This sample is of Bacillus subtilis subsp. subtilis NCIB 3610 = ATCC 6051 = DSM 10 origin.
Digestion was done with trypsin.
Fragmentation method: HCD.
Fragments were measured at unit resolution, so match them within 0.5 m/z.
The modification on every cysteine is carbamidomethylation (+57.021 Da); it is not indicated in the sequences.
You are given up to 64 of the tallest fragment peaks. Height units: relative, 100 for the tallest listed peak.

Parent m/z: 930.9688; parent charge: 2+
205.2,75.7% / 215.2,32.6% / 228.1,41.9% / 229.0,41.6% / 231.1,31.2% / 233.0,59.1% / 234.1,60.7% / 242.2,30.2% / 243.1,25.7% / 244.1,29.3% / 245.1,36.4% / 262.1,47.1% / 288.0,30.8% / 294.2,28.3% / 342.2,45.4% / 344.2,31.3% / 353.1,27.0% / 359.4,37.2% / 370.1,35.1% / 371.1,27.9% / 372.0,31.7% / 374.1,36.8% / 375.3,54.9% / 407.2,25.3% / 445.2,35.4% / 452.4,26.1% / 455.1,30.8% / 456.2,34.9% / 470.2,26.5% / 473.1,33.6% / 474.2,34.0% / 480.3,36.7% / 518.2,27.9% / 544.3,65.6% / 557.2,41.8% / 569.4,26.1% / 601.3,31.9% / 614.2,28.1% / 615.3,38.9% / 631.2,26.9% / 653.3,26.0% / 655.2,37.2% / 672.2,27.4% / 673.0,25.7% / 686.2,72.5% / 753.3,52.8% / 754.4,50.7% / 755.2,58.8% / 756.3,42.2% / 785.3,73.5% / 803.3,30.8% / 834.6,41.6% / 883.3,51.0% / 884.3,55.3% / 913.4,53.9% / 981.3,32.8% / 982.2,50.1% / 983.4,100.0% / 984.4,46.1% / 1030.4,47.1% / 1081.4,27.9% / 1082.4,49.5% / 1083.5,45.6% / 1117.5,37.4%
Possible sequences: {"NFLQQLSPQGFGFYSK": "90%"}
Modified residues: none | Calculated monoisotopic mass: 1859.9206 Da | Bond coverage: 7 of 15 | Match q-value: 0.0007 | Order taken from the database: N1-F2, P8-F11, F13-K16
Ions assigned: y4 = 544.3, y5 = 601.3, y9 = 1030.4, y10 = 1117.5, b2 = 262.1, b3 = 375.3, b5 = 631.2, b2-H2O = 244.1, b2-NH3 = 245.1, b5-NH3 = 614.2, y2 or a2 = 234.1